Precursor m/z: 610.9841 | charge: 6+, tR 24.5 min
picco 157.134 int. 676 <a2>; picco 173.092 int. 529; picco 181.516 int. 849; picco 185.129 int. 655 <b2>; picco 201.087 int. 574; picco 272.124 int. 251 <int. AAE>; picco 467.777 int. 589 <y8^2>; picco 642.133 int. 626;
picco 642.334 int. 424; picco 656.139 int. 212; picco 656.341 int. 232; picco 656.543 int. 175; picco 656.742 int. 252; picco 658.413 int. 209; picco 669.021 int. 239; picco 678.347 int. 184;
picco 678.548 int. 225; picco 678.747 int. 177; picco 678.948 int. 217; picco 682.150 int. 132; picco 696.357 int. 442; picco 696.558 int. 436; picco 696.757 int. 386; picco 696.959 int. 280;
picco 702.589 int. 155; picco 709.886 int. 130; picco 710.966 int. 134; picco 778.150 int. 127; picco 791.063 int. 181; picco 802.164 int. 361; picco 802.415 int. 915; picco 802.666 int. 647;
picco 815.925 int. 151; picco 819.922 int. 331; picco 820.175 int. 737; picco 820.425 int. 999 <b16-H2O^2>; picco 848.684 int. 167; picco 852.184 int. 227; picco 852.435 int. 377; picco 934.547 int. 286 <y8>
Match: LAAEAPEFHLVLGGHDHHYVSAFVEPHNNLLVK
Confidence: possible, 60%
Lower-ranked matches: none of these, possible, 40%

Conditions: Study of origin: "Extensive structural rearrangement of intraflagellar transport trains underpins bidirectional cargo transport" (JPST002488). Sampled organism(s): Chlamydomonas reinhardtii. The sample was digested using trypsin. Acquisition instrument: Orbitrap Eclipse.